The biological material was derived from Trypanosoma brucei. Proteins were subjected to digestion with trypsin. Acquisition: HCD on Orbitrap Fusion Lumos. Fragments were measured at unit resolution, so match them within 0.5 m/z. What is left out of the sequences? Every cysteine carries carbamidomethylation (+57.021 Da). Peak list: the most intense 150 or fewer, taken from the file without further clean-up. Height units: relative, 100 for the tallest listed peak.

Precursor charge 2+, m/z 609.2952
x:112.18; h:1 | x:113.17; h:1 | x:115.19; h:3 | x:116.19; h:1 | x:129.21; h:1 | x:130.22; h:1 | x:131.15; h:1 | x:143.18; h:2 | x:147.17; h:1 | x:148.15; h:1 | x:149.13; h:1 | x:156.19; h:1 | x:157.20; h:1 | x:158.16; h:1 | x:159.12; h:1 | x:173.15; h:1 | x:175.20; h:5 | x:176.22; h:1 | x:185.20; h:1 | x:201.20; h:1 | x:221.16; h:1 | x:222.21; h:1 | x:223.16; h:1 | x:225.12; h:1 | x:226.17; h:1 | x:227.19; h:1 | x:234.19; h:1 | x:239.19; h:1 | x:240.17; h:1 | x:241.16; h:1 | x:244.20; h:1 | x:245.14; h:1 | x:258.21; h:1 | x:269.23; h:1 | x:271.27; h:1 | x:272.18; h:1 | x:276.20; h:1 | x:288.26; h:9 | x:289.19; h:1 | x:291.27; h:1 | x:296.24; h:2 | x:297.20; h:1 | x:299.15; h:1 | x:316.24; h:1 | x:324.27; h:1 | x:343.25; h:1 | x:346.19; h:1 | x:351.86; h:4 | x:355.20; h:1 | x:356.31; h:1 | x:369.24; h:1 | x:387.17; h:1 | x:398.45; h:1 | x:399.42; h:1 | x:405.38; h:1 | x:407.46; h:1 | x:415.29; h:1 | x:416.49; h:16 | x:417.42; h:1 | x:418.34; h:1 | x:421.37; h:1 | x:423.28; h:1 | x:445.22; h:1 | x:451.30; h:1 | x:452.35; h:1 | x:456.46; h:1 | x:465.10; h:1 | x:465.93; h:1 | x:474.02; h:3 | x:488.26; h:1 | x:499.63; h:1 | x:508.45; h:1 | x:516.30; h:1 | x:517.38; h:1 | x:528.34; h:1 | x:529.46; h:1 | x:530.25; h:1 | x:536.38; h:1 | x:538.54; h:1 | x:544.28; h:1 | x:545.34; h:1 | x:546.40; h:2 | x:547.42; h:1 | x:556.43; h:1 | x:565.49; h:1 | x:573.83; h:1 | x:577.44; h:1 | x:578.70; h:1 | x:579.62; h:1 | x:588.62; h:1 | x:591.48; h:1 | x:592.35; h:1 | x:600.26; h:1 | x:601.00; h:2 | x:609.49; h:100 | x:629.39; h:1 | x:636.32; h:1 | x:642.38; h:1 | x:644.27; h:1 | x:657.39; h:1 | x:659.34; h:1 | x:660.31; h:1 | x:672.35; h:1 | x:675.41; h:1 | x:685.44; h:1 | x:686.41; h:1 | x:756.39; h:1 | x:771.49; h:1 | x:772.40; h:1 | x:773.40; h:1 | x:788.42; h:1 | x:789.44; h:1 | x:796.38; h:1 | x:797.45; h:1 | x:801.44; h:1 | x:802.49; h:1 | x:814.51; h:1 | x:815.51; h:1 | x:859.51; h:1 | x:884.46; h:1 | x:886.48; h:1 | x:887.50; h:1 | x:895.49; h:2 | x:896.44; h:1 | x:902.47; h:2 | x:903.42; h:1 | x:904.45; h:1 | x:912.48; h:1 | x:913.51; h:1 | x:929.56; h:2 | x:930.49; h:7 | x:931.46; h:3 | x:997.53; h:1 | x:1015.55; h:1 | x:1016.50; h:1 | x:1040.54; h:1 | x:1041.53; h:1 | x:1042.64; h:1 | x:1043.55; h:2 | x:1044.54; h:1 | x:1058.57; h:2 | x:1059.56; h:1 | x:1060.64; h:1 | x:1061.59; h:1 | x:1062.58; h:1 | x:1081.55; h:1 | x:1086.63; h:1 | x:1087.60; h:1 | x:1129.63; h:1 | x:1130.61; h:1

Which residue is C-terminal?
R, that is, arginine.

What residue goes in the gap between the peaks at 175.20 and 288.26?
The residue matching the gap of 113.06 is leucine or isoleucine (L/I), residue mass 113.08.

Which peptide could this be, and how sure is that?
AAEDEREELR
Estimated confidence: very high, 99%

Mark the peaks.
115.19  a2
143.18  b2
157.20  y1-H2O
158.16  y1-NH3
175.20  y1
271.27  y2-NH3
288.26  y2
351.86  y5++
369.24  b4-H2O
387.17  b4
407.46  y6-H2O++
416.49  y6++
474.02  y7++
516.30  b5
528.34  y4-H2O
546.40  y4
547.42  y4 iso1
600.26  precursor-H2O++
672.35  b6
685.44  y5-NH3
686.41  y5-NH3 iso1
801.44  b7
802.49  b7 iso1
814.51  y6-NH3
815.51  y6-NH3 iso1
902.47  a8
912.48  b8-H2O
913.51  b8-H2O iso1
929.56  y7-NH3
930.49  b8
931.46  b8 iso1
1015.55  a9
1043.55  b9
1044.54  b9 iso1
1058.57  y8-NH3
1059.56  y8-NH3 iso1
1129.63  y9-NH3
1130.61  y9-NH3 iso1

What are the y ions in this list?
y1, y2, y4, y5, y6 and y7.